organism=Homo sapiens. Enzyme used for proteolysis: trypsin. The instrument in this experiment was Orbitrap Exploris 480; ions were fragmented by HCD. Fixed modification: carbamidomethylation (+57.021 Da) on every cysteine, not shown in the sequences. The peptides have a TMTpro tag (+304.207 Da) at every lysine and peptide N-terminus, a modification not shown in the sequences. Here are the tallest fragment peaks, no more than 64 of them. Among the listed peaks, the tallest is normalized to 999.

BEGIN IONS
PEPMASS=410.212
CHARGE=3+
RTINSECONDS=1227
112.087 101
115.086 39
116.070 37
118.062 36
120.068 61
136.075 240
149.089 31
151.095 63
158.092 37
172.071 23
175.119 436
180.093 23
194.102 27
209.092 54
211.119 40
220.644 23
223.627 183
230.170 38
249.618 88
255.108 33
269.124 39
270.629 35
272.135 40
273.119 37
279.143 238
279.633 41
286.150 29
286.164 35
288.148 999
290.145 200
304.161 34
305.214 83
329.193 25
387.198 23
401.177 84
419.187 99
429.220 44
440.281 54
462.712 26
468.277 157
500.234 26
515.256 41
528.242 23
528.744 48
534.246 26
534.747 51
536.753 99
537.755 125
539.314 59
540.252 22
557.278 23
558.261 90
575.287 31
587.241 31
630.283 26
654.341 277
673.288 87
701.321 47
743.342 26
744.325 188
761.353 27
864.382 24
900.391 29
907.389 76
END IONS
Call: YADERDR
Conf.: very strong, 99%
Chemical formula: C45[13C]7H82N14[15N]2O18
Calculated monoisotopic mass: 1227.6169 Da
Bonds covered: 6 of 6
From protein: Myosin-11 (MYH11, P35749)
Neutral mass: 1227.614 Da
Labelled peaks:
mz,ion
112.087,immonium R-NH3
136.075,immonium Y
158.092,y1-NH3
175.119,y1
223.627,y3++
272.135,y2-H2O
273.119,y2-NH3
279.143,y4-H2O++
279.633,y4-NH3++
286.150,int ER
288.148,y4++
290.145,y2
305.214,tag ion
401.177,int DER
429.220,y3-NH3
440.281,a1
468.277,b1
539.314,b2
557.278,y4-H2O
558.261,y4-NH3
575.287,y4
654.341,b3
673.288,y5-NH3
743.342,y6-H2O
744.325,y6-NH3
761.353,y6